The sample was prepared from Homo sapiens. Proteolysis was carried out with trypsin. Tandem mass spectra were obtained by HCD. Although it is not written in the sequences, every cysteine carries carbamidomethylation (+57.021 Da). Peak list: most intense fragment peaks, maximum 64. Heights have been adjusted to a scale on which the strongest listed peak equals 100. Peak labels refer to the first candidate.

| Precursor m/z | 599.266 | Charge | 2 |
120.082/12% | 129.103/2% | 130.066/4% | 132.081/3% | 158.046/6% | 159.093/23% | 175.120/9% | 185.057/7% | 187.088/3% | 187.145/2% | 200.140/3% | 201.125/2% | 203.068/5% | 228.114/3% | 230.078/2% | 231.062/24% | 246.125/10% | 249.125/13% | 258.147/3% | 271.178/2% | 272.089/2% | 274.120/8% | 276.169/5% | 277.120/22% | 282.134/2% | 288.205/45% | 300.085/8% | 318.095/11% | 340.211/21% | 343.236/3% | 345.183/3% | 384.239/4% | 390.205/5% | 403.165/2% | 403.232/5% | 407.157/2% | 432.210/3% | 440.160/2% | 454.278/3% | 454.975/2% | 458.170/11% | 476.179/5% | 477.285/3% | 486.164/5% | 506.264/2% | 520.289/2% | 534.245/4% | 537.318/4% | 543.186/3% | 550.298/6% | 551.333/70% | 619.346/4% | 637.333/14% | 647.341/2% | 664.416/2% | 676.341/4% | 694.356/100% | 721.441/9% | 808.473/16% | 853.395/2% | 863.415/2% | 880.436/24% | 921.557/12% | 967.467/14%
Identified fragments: 175.120 [y1], 288.205 [y2], 403.232 [y3], 550.298 [y4], 637.333 [y5], 694.356 [y6], 880.436 [y7], 967.467 [y8], 231.062 [b2], 318.095 [b3], 271.178 [y2-NH3], 676.341 [y6-H2O], 863.415 [y7-NH3], 432.210 [y7-NH3++], 300.085 [b3-H2O], 486.164 [b4-H2O], 543.186 [b5-H2O], 203.068 [a2], 246.125 [internal SW-CO], 274.120 [internal SW], 407.157 [internal GSFD], 120.082 [immonium F], 159.093 [immonium W]
Candidates, best first:
1. N[Deamidated]DSWGSFDLR, very high, 99%
PTMs: deamidation on N1; Monoisotopic mass: 1196.5098 Da; Protein match: FMR1-interacting protein NUFIP2 (NUFIP2, Q7Z417); Location: 650-659; Taxon: Homo sapiens; Neutral mass: 1196.517 Da